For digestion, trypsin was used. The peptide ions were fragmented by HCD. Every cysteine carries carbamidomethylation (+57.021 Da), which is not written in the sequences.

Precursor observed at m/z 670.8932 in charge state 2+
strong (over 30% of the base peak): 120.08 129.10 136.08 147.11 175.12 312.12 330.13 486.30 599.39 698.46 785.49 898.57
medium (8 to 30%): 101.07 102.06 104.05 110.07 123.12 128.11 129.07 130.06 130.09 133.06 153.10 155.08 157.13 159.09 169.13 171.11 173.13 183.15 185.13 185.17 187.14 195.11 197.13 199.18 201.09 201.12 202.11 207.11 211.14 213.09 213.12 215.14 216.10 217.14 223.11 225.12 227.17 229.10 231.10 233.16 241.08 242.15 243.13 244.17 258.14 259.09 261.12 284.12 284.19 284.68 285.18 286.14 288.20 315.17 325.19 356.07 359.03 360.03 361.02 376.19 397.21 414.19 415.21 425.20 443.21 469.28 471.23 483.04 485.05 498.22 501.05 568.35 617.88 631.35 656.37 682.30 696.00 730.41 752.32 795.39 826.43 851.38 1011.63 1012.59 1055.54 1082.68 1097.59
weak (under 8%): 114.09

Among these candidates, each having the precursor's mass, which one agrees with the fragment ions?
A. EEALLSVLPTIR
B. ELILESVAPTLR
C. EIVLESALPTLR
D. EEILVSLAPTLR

A

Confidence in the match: 99%
Interpreted peaks:
102.06: a1
175.12: y1
231.10: a2
241.08: b2-H2O
259.09: b2
288.20: y2
312.12: b3-H2O
330.13: b3
425.20: b4-H2O
443.21: b4
469.28: y4-NH3
486.30: y4
599.39: y5
698.46: y6
785.49: y7
898.57: y8
1082.68: y10